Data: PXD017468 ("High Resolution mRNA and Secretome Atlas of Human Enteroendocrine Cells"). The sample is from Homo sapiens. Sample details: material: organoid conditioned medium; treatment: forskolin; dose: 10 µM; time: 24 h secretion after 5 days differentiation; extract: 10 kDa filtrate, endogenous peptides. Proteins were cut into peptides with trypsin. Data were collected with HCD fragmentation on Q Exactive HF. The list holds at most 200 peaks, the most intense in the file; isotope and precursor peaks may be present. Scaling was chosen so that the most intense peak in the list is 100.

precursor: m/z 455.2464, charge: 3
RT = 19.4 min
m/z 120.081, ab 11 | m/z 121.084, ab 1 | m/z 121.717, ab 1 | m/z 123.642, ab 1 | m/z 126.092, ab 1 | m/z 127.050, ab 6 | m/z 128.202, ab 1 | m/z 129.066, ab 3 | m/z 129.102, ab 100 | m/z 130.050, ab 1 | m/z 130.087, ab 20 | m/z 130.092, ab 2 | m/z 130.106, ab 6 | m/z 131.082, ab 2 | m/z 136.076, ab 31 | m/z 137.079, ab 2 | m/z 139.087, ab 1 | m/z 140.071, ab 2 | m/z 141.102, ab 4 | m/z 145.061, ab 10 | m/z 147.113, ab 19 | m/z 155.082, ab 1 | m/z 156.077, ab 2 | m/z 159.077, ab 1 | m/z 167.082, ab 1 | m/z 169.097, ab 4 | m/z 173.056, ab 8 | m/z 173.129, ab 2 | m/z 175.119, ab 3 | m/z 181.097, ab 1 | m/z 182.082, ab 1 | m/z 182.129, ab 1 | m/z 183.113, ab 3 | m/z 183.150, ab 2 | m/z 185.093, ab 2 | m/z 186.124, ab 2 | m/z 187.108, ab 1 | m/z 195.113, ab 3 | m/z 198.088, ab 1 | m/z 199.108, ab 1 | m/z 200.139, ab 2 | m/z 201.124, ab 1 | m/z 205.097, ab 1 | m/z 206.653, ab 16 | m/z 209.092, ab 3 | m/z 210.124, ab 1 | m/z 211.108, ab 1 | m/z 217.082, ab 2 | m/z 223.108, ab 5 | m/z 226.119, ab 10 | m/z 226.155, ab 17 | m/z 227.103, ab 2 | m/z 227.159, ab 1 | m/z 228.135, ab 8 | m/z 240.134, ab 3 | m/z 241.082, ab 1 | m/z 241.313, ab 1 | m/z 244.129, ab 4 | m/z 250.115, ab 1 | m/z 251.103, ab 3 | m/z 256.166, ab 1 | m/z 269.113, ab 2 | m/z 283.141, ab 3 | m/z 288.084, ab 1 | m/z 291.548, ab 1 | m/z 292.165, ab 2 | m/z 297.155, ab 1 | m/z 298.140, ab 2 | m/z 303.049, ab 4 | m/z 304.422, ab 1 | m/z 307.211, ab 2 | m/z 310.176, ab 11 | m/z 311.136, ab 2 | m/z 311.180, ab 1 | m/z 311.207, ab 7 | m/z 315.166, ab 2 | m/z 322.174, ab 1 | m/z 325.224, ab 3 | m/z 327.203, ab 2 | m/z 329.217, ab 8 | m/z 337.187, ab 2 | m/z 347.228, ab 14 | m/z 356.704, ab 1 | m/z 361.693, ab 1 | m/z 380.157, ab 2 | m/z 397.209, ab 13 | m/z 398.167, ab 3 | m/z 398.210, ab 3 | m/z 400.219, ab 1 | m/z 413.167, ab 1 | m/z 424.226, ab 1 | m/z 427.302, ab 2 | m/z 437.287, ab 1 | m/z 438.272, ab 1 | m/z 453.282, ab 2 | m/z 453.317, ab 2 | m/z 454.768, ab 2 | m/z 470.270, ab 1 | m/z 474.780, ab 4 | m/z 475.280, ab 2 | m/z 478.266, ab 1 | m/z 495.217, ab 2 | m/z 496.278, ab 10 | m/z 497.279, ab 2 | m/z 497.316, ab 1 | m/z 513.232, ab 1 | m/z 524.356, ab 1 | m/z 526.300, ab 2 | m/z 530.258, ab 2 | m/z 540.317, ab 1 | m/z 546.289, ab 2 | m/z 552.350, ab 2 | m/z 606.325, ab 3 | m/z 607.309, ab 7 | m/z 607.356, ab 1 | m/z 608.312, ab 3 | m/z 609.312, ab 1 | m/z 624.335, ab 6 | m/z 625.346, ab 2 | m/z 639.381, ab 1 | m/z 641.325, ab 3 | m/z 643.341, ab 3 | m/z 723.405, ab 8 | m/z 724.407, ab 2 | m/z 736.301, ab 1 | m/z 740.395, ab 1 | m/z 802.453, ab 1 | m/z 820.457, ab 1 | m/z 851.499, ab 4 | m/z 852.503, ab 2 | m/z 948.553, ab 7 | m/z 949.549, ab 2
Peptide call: DGDKPKVQVSYK
Probability: 99%
Lower-ranked matches: -
Precursor mass error: +2.2 ppm | Measured neutral mass: 1362.717 Da | Termini: one end was not made by the enzyme | Order not fixed by the main ion series: D1-G2
Peak labels:
129.102,y_1-18
130.087,y_1-17
136.076,Y immonium
137.079,Y immonium iso1
145.061,a_2
147.113,y_1
173.056,b_2
199.108,y_3^2+
288.084,b_3
292.165,y_2-18
297.155,int(QVS-18)
310.176,y_2
311.180,y_2 iso1
315.166,int(QVS)
325.224,int(PKV)
327.203,int(VQV)
361.693,b_7-18^2+
397.209,y_3
398.167,b_4-18
398.210,y_3 iso1
453.282,int(PKVQ)
453.317,int(KPKV)
474.780,y_8^2+
475.280,y_8^2+ iso1
478.266,y_4-18
495.217,b_5-18
496.278,y_4
497.279,y_4 iso1
513.232,b_5
552.350,int(PKVQV)
606.325,y_5-18
607.309,y_5-17
608.312,y_5-17 iso1
609.312,y_5-17 iso2
624.335,y_5
639.381,int(PKVQVS)
641.325,b_6
723.405,y_6
724.407,y_6 iso1
740.395,b_7
851.499,y_7
852.503,y_7 iso1
948.553,y_8
949.549,y_8 iso1